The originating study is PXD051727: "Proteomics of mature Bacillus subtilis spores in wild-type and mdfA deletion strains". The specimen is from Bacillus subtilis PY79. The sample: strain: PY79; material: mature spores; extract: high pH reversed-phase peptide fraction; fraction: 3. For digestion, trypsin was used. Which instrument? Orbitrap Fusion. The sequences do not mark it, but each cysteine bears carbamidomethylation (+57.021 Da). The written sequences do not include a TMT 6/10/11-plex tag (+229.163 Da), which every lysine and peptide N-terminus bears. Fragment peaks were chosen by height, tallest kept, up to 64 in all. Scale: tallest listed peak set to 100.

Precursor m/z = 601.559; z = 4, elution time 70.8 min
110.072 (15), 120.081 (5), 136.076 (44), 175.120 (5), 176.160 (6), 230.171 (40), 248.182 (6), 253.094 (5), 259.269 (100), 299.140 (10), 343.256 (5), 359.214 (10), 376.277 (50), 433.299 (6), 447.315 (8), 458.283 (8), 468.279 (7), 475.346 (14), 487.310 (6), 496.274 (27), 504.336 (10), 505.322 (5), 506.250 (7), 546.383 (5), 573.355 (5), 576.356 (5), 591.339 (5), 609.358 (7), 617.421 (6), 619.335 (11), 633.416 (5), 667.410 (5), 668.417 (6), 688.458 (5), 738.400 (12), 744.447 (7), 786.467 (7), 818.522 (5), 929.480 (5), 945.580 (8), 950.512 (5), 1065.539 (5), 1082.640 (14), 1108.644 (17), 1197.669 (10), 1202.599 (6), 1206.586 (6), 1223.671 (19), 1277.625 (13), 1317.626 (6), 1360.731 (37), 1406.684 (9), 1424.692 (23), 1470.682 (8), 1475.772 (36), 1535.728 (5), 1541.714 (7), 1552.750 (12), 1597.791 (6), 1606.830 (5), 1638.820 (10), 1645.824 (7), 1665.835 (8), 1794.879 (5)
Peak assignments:
mz,ion
376.28,y1 +K
505.32,y2 +E
576.36,y3 +A
1206.59,y8
1277.63,y9 +A
1424.69,y10 +F
1552.75,y11 +Q
1665.84,y12 +L
1794.88,y13 +E
359.21,b1 +E
496.27,b2 +H
609.36,b3 +I
738.40,b4 +E
487.31,y2-H2O
1406.68,y10-H2O
1535.73,y11-NH3
468.28,a2
110.07,H immonium
120.08,F immonium
136.08,Y immonium
230.17,intact tag
Match: EHIELQFATYNTEAEK + a sodium ion in place of a proton (+21.982 Da) (site open) - strong
Organism: Bacillus subtilis